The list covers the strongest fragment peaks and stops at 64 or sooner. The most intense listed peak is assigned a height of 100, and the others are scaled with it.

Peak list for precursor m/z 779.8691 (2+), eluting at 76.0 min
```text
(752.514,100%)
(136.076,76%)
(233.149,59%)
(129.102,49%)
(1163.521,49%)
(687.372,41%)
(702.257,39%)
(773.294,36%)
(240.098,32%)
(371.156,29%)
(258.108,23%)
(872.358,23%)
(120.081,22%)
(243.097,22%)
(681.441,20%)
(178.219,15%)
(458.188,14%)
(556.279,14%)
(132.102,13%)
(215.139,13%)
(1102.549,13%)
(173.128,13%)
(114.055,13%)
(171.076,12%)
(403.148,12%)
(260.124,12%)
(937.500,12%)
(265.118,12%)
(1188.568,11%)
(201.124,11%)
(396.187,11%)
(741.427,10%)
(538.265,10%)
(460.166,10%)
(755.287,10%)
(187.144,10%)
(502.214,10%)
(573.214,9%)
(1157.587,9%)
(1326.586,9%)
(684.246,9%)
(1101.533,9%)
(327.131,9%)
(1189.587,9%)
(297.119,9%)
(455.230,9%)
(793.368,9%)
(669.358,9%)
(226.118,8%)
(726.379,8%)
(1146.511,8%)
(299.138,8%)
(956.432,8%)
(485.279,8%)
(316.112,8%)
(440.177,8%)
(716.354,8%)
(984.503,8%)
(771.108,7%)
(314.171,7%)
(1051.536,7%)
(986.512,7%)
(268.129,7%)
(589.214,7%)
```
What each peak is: 132.102 is y1 +L; 233.149 is y2 +T; 687.372 is y5 +KYY; 986.512 is y8 +EAV; 1188.568 is y10 +SD; 114.055 is b1 +(ac)-A; 243.097 is b2 +E; 371.156 is b3 +Q; 458.188 is b4 +S; 573.214 is b5 +D; 702.257 is b6 +E; 773.294 is b7 +A; 872.358 is b8 +V; 1163.521 is b10 +KY; 1326.586 is b11 +Y; 215.139 is y2-H2O; 669.358 is y5-H2O; 440.177 is b4-H2O; 684.246 is b6-H2O; 755.287 is b7-H2O; 240.098 is int(EQ-H2O); 258.108 is int(EQ); 265.118 is int(YT); 299.138 is int(YY-CO); 316.112 is int(DEA); 327.131 is int(YY); 403.148 is int(SDEA); 455.230 is int(KYY); 460.166 is int(EQSD); 556.279 is int(KYYT); 136.076 is Imm-Y
Proposed sequence: (ac)-AEQSDEAVKYYTL (confidence 99%)
Formula: C69H103N15O26
Precursor mass error: +2.4 ppm
Bond coverage: 11 of 12
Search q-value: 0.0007
Precursor neutral mass: 1557.724 Da
Order taken from the database: K9-Y10

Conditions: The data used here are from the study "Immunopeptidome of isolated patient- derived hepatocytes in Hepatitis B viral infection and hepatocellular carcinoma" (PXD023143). The sample was taken from Homo sapiens. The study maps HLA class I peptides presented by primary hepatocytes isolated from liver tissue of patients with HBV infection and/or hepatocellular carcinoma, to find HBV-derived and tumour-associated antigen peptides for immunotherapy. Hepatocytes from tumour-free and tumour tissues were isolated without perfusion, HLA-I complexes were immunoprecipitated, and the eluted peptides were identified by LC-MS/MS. Sample details: extract: HLA-I bound peptides (immunoprecipitation). The samples were not digested with a protease. Acquisition details: instrument Orbitrap Fusion Lumos, fragmentation HCD.